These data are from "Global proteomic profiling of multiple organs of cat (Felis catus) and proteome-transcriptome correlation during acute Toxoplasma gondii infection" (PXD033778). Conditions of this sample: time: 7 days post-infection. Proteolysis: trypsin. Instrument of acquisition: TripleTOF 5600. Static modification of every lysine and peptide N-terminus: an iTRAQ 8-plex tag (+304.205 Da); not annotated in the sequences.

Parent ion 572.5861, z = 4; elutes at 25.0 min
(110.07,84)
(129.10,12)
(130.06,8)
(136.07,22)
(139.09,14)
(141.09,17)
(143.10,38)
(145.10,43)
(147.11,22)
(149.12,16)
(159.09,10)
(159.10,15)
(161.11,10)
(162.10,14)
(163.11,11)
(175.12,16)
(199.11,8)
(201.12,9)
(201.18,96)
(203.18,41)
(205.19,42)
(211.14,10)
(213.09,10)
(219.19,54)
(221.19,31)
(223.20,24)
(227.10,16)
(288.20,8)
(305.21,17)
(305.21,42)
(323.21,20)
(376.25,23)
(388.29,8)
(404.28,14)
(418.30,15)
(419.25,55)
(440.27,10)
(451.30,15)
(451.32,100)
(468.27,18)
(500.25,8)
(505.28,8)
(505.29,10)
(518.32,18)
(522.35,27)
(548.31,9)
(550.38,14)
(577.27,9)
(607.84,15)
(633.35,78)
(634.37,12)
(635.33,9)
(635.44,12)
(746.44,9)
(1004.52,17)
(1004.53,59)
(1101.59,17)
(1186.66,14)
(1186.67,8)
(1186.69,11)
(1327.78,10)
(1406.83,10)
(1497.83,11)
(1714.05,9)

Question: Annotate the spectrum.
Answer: 451.32 [y(1)], 522.35 [y(2)], 635.44 [y(3)], 376.25 [b(1)], 505.29 [b(2)], 1004.53 [b(6)], 1101.59 [b(7)], 607.84 [b(8)²⁺], 1497.83 [b(11)-H2O], 500.25 [int(LRDD)], 110.07 [Imm-H]

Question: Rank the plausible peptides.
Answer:
1) AELRDDPIISTHLAK (confident, 99%)